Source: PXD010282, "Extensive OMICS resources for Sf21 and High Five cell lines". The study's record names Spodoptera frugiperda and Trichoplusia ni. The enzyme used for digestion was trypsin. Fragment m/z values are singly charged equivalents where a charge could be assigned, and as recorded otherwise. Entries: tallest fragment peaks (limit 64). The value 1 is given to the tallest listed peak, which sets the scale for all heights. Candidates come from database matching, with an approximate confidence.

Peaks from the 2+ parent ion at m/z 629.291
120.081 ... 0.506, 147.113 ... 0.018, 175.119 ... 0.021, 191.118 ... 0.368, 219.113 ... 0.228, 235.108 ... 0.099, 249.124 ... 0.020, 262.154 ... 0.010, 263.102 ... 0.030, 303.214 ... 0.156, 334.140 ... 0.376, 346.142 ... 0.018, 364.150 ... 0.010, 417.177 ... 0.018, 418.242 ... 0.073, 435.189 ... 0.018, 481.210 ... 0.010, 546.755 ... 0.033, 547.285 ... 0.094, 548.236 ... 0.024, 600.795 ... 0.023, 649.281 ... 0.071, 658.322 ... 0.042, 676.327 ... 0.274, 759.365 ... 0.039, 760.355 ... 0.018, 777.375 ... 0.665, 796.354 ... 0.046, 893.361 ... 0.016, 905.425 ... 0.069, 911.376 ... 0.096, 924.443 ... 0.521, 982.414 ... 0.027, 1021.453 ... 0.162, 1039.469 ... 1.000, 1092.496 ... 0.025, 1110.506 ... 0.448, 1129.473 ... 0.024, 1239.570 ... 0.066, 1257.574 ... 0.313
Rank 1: FADFTEEDRK, 0.99
Modifications: none | Chemical formula: C55H80N14O20 | Calculated monoisotopic mass: 1256.5673 Da | Bond coverage: 9 of 9 | Taxon: Trichoplusia ni | Measured neutral mass: 1256.567 Da
Matched peaks:
120.081 ... 0.506 = imm(F), 147.113 ... 0.018 = y1, 175.119 ... 0.021 = ?, 191.118 ... 0.368 = a2, 219.113 ... 0.228 = b2, 235.108 ... 0.099 = DF-CO internal, 249.124 ... 0.020 = FT internal, 262.154 ... 0.010 = ?, 263.102 ... 0.030 = DF internal, 303.214 ... 0.156 = y2, 334.140 ... 0.376 = b3, 346.142 ... 0.018 = DFT-H2O internal, 364.150 ... 0.010 = DFT internal, 417.177 ... 0.018 = ?, 418.242 ... 0.073 = y3, 435.189 ... 0.018 = ADFT internal, 481.210 ... 0.010 = b4, 546.755 ... 0.033 = y9-H2O^2, 547.285 ... 0.094 = y4, 548.236 ... 0.024 = ?, 600.795 ... 0.023 = ?, 649.281 ... 0.071 = ?, 658.322 ... 0.042 = y5-H2O, 676.327 ... 0.274 = y5, 759.365 ... 0.039 = y6-H2O, 760.355 ... 0.018 = y6-NH3, 777.375 ... 0.665 = y6, 796.354 ... 0.046 = ?, 893.361 ... 0.016 = ?, 905.425 ... 0.069 = ?, 911.376 ... 0.096 = ?, 924.443 ... 0.521 = y7, 982.414 ... 0.027 = ?, 1021.453 ... 0.162 = y8-H2O, 1039.469 ... 1.000 = y8, 1092.496 ... 0.025 = y9-H2O, 1110.506 ... 0.448 = y9, 1129.473 ... 0.024 = ?, 1239.570 ... 0.066 = ?, 1257.574 ... 0.313 = parent